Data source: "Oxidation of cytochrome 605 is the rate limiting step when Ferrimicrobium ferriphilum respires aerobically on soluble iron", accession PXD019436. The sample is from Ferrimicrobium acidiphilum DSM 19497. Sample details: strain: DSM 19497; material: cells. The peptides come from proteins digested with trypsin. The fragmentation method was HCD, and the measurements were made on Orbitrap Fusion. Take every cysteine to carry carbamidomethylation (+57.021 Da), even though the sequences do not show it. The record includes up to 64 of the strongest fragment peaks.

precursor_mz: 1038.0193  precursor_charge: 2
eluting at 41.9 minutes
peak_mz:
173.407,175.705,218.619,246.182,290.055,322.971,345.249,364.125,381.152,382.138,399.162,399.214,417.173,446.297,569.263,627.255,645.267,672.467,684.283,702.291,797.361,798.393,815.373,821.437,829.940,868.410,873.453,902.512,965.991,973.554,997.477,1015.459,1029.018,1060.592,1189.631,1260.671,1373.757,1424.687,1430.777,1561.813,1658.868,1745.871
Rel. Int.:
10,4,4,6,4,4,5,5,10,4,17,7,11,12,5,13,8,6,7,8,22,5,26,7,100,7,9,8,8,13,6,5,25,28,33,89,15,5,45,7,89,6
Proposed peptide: SGGAGSPMGIAESADDLLTVVK
How sure: 99%
Molecular formula: C87H147N23O33S
Error: -0.6 ppm
Matched intensity: 87%
Bonds covered: 15 of 21
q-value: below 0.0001
Measured neutral mass: 2074.024 Da
Interpreted peaks:
246.182 → y2
345.249 → y3
399.162 → b6-18
417.173 → b6
446.297 → y4
627.255 → b8-18
645.267 → b8
672.467 → y6
684.283 → b9-18
702.291 → b9
797.361 → b10-18
815.373 → b10
829.940 → y16^2
873.453 → y17^2
902.512 → y8
965.991 → y20^2
973.554 → y9
1015.459 → b12
1029.018 → precursor-18^2
1060.592 → y10
1189.631 → y11
1260.671 → y12
1373.757 → y13
1430.777 → y14
1561.813 → y15
1658.868 → y16